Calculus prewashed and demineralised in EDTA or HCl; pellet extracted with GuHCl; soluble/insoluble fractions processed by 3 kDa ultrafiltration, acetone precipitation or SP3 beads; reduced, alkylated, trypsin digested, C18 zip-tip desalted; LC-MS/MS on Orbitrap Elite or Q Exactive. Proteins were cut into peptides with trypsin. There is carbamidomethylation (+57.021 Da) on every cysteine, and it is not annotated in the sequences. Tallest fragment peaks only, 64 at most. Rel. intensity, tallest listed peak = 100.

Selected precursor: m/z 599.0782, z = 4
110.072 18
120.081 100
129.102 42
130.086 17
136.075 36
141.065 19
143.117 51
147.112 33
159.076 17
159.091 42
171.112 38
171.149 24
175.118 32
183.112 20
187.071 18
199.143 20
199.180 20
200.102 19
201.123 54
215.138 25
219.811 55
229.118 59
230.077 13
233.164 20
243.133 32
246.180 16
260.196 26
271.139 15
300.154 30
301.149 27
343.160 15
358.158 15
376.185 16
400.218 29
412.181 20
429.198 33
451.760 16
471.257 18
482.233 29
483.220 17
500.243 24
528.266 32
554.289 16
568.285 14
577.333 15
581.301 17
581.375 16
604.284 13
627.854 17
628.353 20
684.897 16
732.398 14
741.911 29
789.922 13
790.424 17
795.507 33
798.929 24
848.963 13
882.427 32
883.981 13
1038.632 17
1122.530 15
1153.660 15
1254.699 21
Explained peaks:
147.112 y1 +K
260.196 y2 +L
581.375 y5 +AHL
795.507 y7 +TL
1038.632 y9 +N(deam)K
1153.660 y10 +D
577.333 y10(2+)
1254.699 y11 +T
627.854 y11(2+)
741.911 y13(2+) +DL
798.929 y14(2+) +N
883.981 y16(2+) +AV
187.071 b2 +AD
300.154 b3 +L
429.198 b4 +E
528.266 b5 +V
129.102 y1-H2O
130.086 y1-NH3
789.922 y14-H2O(2+)
790.424 y14-NH3(2+)
159.076 a2
343.160 NDL internal
358.158 DLE internal
110.072 immonium H
628.353 y11(2+) iso1
Top hit: ADLEVVAVNDLTDN(deam)KTLAHLLK
P(correct): 50%
Lower-ranked matches: ADIEVVAVNDLTDN(deam)KTLAHLLK (confidence 50%)
Observed mass: 2392.284 Da